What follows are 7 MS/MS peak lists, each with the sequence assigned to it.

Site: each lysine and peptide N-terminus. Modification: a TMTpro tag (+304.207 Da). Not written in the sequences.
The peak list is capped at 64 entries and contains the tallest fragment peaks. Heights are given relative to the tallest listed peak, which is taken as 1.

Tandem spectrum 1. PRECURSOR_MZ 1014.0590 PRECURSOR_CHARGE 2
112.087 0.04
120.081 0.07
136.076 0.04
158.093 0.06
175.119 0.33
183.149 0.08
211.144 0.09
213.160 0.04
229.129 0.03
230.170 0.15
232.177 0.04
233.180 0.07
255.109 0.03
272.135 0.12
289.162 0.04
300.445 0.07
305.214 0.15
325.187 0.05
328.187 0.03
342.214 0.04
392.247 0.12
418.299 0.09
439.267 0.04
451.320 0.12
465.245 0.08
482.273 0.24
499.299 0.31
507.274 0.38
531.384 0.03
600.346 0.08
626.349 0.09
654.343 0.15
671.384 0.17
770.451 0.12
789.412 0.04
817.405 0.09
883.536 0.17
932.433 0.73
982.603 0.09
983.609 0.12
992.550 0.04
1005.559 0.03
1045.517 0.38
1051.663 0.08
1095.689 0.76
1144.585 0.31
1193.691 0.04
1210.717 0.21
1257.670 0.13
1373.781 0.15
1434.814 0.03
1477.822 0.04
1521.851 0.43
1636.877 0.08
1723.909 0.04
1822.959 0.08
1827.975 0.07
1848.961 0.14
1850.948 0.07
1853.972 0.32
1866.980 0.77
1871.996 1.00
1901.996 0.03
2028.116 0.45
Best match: SDFYDIVLVATPLNR (confidence 99%)
Calculated mass: 2026.1060 Da | Bonds covered: 13 of 14 | Protein: Prenylcysteine oxidase 1 (PCYOX1, Q9UHG3) | Location: 305-319
Fragment ions: [(175.12, "y1"), (289.16, "y2"), (499.30, "y4"), (600.35, "y5"), (671.38, "y6"), (770.45, "y7"), (883.54, "y8"), (982.60, "y9"), (1095.69, "y10"), (1210.72, "y11"), (1373.78, "y12"), (392.25, "b1"), (507.27, "b2"), (654.34, "b3"), (817.41, "b4"), (932.43, "b5"), (1045.52, "b6"), (1144.59, "b7"), (1257.67, "b8"), (158.09, "y1-NH3"), (272.14, "y2-NH3"), (482.27, "y4-NH3"), (1193.69, "y11-NH3"), (626.35, "a3"), (789.41, "a4"), (183.15, "PL-CO internal"), (211.14, "PL internal"), (213.16, "IV internal"), (325.19, "PLN internal"), (328.19, "DIV internal"), (112.09, "immonium R-NH3"), (120.08, "immonium F"), (136.08, "immonium Y"), (305.21, "whole tag")]

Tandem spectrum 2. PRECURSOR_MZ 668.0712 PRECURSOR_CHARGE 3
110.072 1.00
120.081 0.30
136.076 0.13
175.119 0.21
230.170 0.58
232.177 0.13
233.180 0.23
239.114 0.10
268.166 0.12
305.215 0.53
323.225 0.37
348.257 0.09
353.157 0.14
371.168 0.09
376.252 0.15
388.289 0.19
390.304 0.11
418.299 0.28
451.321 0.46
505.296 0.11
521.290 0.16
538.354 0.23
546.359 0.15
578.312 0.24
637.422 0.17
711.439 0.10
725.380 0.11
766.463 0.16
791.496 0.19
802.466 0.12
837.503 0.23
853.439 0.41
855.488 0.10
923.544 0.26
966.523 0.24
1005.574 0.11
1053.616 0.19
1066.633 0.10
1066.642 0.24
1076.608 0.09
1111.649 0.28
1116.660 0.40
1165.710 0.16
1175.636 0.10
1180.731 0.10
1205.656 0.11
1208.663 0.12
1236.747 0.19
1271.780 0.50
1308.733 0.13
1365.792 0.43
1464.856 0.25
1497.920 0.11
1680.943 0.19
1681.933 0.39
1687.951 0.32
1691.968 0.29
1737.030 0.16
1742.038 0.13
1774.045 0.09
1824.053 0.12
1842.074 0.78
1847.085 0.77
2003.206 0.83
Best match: AEKEVAEVKS (confidence 99%)
Calculated mass: 2001.1928 Da | Bonds covered: 7 of 9 | Protein: Mitochondrial proton/calcium exchanger protein (LETM1, O95202) | Location: 730-739
Fragment ions: [(538.35, "y2"), (637.42, "y3"), (766.46, "y4"), (837.50, "y5"), (1497.92, "y8"), (376.25, "b1"), (505.30, "b2"), (1066.64, "b4"), (1165.71, "b5"), (1236.75, "b6"), (1365.79, "b7"), (1464.86, "b8"), (348.26, "a1"), (305.22, "whole tag")]

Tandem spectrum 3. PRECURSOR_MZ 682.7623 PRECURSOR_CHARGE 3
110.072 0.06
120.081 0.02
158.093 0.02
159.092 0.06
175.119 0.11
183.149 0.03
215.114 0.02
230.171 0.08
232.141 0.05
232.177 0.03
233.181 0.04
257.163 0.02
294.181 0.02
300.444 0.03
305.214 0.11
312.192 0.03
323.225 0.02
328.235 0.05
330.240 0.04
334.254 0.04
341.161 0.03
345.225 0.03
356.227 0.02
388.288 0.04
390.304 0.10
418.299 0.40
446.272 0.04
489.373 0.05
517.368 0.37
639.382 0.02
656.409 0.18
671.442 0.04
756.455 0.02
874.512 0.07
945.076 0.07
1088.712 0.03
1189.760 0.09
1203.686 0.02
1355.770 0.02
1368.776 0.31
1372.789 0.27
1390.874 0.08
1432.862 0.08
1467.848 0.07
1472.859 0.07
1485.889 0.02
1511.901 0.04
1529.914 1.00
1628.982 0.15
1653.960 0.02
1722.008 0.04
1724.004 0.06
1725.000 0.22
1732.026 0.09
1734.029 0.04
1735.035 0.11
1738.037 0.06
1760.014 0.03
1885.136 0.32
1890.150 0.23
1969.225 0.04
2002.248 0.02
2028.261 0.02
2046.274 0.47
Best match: LVPGWTKPITIGR (confidence 99%)
Calculated mass: 2045.2647 Da | Bonds covered: 11 of 12 | Protein: Isocitrate dehydrogenase [NADP], mitochondrial (IDH2, P48735) | Location: 160-172
Fragment ions: [(175.12, "y1"), (232.14, "y2"), (345.23, "y3"), (446.27, "y4"), (656.41, "y6"), (1088.71, "y7"), (1189.76, "y8"), (1432.86, "y10"), (1529.91, "y11"), (1628.98, "y12"), (418.30, "b1"), (517.37, "b2"), (671.44, "b4"), (1390.87, "b7"), (158.09, "y1-NH3"), (215.11, "y2-NH3"), (639.38, "y6-NH3"), (1511.90, "y11-H2O"), (756.46, "y11-H2O 2+"), (390.30, "a1"), (489.37, "a2"), (2046.27, "parent"), (294.18, "PIT-H2O internal"), (312.19, "PIT internal"), (341.16, "PGW internal"), (874.51, "PGWTK internal"), (159.09, "immonium W"), (305.21, "whole tag")]

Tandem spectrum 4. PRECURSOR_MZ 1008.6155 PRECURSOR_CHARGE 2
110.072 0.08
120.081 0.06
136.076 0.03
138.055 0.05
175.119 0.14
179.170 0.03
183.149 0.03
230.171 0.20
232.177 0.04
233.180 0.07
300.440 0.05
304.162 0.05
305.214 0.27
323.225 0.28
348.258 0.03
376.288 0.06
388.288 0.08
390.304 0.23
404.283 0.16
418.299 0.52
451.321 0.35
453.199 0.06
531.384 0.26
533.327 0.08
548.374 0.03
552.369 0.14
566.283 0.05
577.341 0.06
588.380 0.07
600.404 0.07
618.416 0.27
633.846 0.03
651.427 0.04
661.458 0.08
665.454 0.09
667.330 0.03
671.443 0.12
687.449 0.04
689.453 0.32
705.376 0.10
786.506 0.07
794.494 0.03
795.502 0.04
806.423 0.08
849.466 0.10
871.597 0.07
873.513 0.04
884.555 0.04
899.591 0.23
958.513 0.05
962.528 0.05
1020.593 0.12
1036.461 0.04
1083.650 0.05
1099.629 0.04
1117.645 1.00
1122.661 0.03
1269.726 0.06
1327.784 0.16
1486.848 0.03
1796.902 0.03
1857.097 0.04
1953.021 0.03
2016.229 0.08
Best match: IISAPLPPEELTK (confidence 99%)
Calculated mass: 2015.2164 Da | Bonds covered: 11 of 12 | Protein: Phosphorylase b kinase regulatory subunit alpha, liver isoform (PHKA2, P46019) | Location: 863-875
Fragment ions: [(451.32, "y1"), (552.37, "y2"), (665.45, "y3"), (794.49, "y4"), (1020.59, "y6"), (1117.65, "y7"), (1327.78, "y9"), (418.30, "b1"), (531.38, "b2"), (618.42, "b3"), (689.45, "b4"), (786.51, "b5"), (899.59, "b6"), (1099.63, "y7-H2O"), (600.40, "b3-H2O"), (671.44, "b4-H2O"), (390.30, "a1"), (661.46, "a4"), (871.60, "a6"), (2016.23, "parent"), (453.20, "PPEE internal"), (566.28, "PPEEL internal"), (667.33, "PPEELT internal"), (305.21, "whole tag")]

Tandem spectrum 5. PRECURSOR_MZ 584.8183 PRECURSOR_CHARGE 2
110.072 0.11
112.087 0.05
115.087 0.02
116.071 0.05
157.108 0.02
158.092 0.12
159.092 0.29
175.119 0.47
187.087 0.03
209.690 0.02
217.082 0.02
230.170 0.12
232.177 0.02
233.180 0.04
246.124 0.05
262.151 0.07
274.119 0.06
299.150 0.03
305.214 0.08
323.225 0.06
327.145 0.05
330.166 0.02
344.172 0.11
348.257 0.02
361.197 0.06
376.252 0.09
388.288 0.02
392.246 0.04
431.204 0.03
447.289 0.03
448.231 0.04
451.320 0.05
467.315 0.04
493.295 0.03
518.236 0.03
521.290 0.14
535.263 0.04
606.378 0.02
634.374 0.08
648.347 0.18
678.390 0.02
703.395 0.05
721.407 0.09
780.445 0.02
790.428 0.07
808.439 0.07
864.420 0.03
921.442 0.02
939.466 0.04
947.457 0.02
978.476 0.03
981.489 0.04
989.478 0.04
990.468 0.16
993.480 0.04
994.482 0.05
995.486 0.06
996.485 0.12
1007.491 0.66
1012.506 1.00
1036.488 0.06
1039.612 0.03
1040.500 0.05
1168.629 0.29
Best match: SELSSWR (confidence 99%)
Calculated mass: 1167.6209 Da | Bonds covered: 6 of 6 | Protein: SUN domain-containing protein 1 (SUN1, O94901) | Location: 487-493
Fragment ions: [(175.12, "y1"), (361.20, "y2"), (448.23, "y3"), (535.26, "y4"), (648.35, "y5"), (392.25, "b1"), (521.29, "b2"), (634.37, "b3"), (721.41, "b4"), (808.44, "b5"), (157.11, "y1-H2O"), (158.09, "y1-NH3"), (344.17, "y2-NH3"), (431.20, "y3-NH3"), (518.24, "y4-NH3"), (703.40, "b4-H2O"), (790.43, "b5-H2O"), (493.30, "a2"), (606.38, "a3"), (780.45, "a5"), (1168.63, "parent"), (330.17, "ELS internal"), (112.09, "immonium R-NH3"), (159.09, "immonium W"), (305.21, "whole tag")]

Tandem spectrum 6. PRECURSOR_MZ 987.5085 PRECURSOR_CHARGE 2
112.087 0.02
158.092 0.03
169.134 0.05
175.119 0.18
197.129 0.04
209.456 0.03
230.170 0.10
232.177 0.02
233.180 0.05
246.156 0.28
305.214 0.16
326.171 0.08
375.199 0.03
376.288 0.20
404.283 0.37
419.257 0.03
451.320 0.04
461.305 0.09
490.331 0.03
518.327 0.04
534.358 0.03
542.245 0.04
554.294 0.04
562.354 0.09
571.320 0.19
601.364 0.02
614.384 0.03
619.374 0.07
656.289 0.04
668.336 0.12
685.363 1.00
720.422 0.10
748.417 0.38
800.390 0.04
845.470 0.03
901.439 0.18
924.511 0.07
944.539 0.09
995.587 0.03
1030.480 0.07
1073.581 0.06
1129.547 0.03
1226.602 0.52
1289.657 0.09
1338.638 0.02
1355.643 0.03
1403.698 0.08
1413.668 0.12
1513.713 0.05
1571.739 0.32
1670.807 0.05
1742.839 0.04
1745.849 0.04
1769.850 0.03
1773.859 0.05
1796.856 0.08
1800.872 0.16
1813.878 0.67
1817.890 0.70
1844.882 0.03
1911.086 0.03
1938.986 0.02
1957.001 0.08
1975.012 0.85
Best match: VGTGEPVETDNPVEAR (confidence 99%)
Calculated mass: 1973.0026 Da | Bonds covered: 14 of 15 | Protein: Titin (TTN, Q8WZ42) | Location: 14097-14112
Fragment ions: [(175.12, "y1"), (246.16, "y2"), (375.20, "y3"), (571.32, "y5"), (685.36, "y6"), (800.39, "y7"), (901.44, "y8"), (1030.48, "y9"), (1129.55, "y10"), (1226.60, "y11"), (1355.64, "y12"), (1513.71, "y14"), (404.28, "b1"), (461.31, "b2"), (562.35, "b3"), (619.37, "b4"), (748.42, "b5"), (845.47, "b6"), (944.54, "b7"), (1073.58, "b8"), (1289.66, "b10"), (1403.70, "b11"), (158.09, "y1-NH3"), (554.29, "y5-NH3"), (668.34, "y6-NH3"), (601.36, "b4-H2O"), (376.29, "a1"), (534.36, "a3"), (720.42, "a5"), (169.13, "PV-CO internal"), (197.13, "PV internal"), (326.17, "EPV internal"), (542.25, "PVETD internal"), (656.29, "PVETDN internal"), (112.09, "immonium R-NH3"), (305.21, "whole tag")]

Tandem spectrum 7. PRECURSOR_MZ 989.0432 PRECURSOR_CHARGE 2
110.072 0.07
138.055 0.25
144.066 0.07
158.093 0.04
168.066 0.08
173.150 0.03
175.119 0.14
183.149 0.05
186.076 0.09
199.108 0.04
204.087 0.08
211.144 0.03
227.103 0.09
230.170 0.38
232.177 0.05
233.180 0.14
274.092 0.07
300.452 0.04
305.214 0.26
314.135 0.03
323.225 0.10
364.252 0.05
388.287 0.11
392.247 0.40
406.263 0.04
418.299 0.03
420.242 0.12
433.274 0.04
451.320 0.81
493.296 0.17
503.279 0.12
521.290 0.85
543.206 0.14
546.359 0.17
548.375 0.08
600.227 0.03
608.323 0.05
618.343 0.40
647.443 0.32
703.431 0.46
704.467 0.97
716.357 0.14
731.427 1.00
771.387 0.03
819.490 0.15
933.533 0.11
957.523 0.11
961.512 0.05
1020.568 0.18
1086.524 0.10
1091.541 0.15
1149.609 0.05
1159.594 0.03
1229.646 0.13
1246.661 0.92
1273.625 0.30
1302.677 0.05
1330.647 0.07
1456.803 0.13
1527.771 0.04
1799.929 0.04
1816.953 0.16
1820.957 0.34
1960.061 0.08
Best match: SEPIPESNDGPVK (confidence 99%)
Calculated mass: 1976.0712 Da | Bonds covered: 11 of 12 | Protein: Protein disulfide-isomerase A3 (PDIA3, P30101) | Location: 367-379
Fragment ions: [(451.32, "y1"), (647.44, "y3"), (704.47, "y4"), (819.49, "y5"), (933.53, "y6"), (1020.57, "y7"), (1149.61, "y8"), (1246.66, "y9"), (1456.80, "y11"), (392.25, "b1"), (521.29, "b2"), (618.34, "b3"), (731.43, "b4"), (957.52, "b6"), (1273.63, "b9"), (1330.65, "b10"), (1229.65, "y9-NH3"), (503.28, "b2-H2O"), (364.25, "a1"), (493.30, "a2"), (703.43, "a4"), (183.15, "PI-CO internal"), (199.11, "EP-CO internal"), (211.14, "PI internal"), (227.10, "EP internal"), (314.14, "PES internal"), (543.21, "PESND internal"), (600.23, "PESNDG internal"), (305.21, "whole tag")]

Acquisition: Sample source (organism): Homo sapiens. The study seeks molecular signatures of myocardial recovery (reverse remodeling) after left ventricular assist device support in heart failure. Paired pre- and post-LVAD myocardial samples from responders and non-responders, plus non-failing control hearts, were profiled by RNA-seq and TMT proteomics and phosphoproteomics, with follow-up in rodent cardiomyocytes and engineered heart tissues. The digest was prepared with trypsin. Run on Q Exactive HF-X. The software merged each recognised isotope cluster into one peak at charge 1.